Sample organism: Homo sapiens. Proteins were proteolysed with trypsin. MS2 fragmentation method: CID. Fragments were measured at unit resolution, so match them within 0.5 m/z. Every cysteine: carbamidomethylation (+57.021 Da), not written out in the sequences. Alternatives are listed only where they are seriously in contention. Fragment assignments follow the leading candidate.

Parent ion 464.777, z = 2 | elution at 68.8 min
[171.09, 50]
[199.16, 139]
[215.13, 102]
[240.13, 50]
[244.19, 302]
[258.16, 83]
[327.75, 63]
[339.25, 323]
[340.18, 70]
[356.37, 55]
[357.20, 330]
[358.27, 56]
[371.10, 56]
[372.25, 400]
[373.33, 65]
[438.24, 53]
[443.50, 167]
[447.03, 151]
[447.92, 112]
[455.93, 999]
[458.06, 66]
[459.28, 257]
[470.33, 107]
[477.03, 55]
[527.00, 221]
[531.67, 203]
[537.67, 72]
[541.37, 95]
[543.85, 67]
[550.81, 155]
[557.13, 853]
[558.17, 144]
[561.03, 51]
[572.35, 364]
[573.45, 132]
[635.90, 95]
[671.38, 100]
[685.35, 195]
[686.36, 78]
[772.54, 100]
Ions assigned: y2 244.19, y3-18 339.25, y3 357.20, y3 M+1 358.27, p-18^2 455.93, b4 459.28, y4 470.33, b5 572.35, b5 M+1 573.45, b6 685.35, b6 M+1 686.36
Leading candidate: QDSKLIPK (fair, 65%)
Neutral mass: 927.539 Da